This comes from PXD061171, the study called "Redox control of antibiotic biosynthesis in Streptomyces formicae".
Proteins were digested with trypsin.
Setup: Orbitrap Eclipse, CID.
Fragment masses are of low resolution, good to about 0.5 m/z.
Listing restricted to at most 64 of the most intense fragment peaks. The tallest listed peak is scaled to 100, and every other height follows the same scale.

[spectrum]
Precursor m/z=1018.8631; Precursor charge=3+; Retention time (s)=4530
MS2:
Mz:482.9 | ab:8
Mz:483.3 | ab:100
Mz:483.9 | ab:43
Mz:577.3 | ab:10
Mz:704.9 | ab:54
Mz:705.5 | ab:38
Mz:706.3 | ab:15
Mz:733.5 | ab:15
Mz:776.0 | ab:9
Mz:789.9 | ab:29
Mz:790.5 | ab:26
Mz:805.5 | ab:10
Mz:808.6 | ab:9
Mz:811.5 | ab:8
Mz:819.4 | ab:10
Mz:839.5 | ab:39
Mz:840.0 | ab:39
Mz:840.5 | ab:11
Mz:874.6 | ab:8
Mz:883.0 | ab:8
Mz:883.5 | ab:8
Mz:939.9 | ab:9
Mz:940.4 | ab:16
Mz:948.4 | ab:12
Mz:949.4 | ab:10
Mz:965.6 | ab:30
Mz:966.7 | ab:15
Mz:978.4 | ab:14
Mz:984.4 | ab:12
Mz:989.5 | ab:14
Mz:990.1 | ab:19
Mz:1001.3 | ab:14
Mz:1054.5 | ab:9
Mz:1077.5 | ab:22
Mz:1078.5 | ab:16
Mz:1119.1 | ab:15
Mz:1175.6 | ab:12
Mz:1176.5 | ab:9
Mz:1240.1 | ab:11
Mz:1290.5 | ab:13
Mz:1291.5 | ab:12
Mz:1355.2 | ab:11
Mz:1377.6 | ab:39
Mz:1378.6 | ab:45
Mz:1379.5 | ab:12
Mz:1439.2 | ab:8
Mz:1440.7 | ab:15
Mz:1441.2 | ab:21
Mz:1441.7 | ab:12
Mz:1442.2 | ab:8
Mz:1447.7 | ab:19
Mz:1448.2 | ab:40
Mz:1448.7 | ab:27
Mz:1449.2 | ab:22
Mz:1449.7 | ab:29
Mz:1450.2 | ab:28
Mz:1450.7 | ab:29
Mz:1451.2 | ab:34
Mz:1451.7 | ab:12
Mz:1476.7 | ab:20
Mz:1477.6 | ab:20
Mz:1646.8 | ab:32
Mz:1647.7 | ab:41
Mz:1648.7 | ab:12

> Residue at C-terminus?
The residue is arginine (R).

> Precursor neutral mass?
The calculation (m/z − 1.00728) × 3 returns 3053.567 Da.

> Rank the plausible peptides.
{"[TMTpro]-LK[TMTpro]DPSGSDGLVSNVEEIETEGDR": "high"}

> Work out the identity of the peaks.
- b3^2, 483.3
- y5, 577.3
- b8^2, 704.9
- y6, 706.3
- b9^2, 733.5
- b10^2, 789.9
- y7, 819.4
- b11^2, 839.5
- b12^2, 883.0
- b13^2, 940.4
- y8, 948.4
- b3, 965.6
- b3+i, 966.7
- b14^2, 989.5
- b15^2, 1054.5
- y9, 1077.5
- y9+i, 1078.5
- b16^2, 1119.1
- b17^2, 1175.6
- y10, 1176.5
- b18^2, 1240.1
- y11, 1290.5
- y11+i, 1291.5
- b20^2, 1355.2
- y12, 1377.6
- b22^2, 1441.2
- b9-NH3, 1448.7
- y13, 1476.7
- y13+i, 1477.6
- y15, 1646.8
- y15+i, 1647.7

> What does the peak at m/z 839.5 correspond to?
m/z 839.5 = b11^2; the first 11 residues (LKDPSGSDGLV), charge 2+.

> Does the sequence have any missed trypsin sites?
1 found, after K2.